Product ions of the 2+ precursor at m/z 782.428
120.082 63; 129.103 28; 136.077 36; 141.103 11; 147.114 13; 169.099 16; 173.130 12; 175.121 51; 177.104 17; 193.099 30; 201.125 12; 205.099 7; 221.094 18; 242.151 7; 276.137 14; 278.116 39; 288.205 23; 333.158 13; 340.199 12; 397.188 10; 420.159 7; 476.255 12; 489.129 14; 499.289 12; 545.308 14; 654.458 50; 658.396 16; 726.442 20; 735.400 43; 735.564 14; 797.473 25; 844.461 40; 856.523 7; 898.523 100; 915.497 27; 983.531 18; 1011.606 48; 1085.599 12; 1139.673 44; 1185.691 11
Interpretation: GYGFQITAYFLKR (confidence 99%)
Modified residues: none | Molecular formula: C76H110N18O18 | Intensity explained: 55% | Bonds covered: 8 of 12 | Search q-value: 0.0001 | From protein: Protein SLX4IP (SLX4IP, Q5VYV7) | Precursor neutral mass: 1562.841 Da
Interpreted peaks:
898.523	y7
120.082	imm(F)
175.121	y1
1011.606	y8
1139.673	y9
278.116	b3
136.077	imm(Y)
193.099	a2
797.473	y6
726.442	y5
221.094	b2
177.104	int. GF-CO
276.137	int. FQ
333.158	int. GFQ
205.099	int. GF
242.151	int. QI

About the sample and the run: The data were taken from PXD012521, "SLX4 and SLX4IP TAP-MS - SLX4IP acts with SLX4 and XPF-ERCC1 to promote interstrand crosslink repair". Organism(s): Homo sapiens. Experimental condition: strain: HEK293T; material: cells; genotype: stable expression of C-terminal SFB-tagged SLX4IP; treatment: untreated; extract: tandem affinity purification (streptavidin and S-protein beads). Digestion: trypsin. Fragmentation: HCD; instrument: Q Exactive.